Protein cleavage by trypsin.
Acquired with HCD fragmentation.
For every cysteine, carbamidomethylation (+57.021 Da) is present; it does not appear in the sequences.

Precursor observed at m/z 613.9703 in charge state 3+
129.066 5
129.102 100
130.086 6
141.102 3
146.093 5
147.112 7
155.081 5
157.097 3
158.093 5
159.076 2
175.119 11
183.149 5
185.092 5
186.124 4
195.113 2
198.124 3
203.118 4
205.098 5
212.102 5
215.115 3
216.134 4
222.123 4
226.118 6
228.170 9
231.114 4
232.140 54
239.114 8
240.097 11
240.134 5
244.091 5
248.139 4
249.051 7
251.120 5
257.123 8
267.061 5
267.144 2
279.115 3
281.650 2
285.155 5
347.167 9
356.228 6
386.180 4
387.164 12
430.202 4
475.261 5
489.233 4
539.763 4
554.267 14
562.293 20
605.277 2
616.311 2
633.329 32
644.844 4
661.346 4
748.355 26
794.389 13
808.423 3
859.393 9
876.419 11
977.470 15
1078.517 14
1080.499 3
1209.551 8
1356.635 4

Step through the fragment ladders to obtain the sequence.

The precursor at m/z 613.9703, charge 3+, has a neutral mass of 1838.889 Da.

y-ion series, C-terminus onward, starting at 19.018 (water plus a proton):
y1 175.119: +156.101 = R
y2 232.140: +57.021 = G
y3 347.167: +115.027 = D
y4 475.261: +128.094 = K
y5 562.293: +87.032 = S
y6 633.329: +71.036 = A
y7 748.355: +115.026 = D
y8 876.419: +128.064 = Q
y9 977.470: +101.051 = T
y10 1078.517: +101.047 = T
y11 1209.551: +131.034 = M
y12 1356.635: +147.084 = F
Taking the last y ion from MH+ leaves 483.26 = an unassigned stretch

b series, read from the N-terminus, starting from a proton (1.007):
b2 228.170: +227.163 = a gap, perhaps K + V
b3 356.228: +128.058 = Q

From b 356.228, y 1356.635 and the neutral mass: 128.04 = Q

The steps fix {227.163}QQFMTTQDASKDGR, where a mass stands for residues that they leave open.

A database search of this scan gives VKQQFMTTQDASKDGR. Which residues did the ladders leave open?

227.163: VK, 227.163 by calculation
Calculated mass 1838.894 Da; observed 1838.889 Da.

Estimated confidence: 98%
Peaks accounted for:
158.09: y1-NH3
159.08: internal AS
175.12: y1
198.12: internal SK-H2O
215.12: y2-NH3
216.13: internal SK
228.17: b2
232.14: y2
244.09: internal QD
251.12: internal FM-CO
257.12: internal QQ
279.12: internal FM
281.65: y5++
347.17: y3
356.23: b3
430.20: y8-NH3++
475.26: y4
489.23: y9++
539.76: y10++
562.29: y5
605.28: y11++
616.31: y6-NH3
633.33: y6
748.36: y7
859.39: y8-NH3
876.42: y8
977.47: y9
1078.52: y10
1209.55: y11
1356.64: y12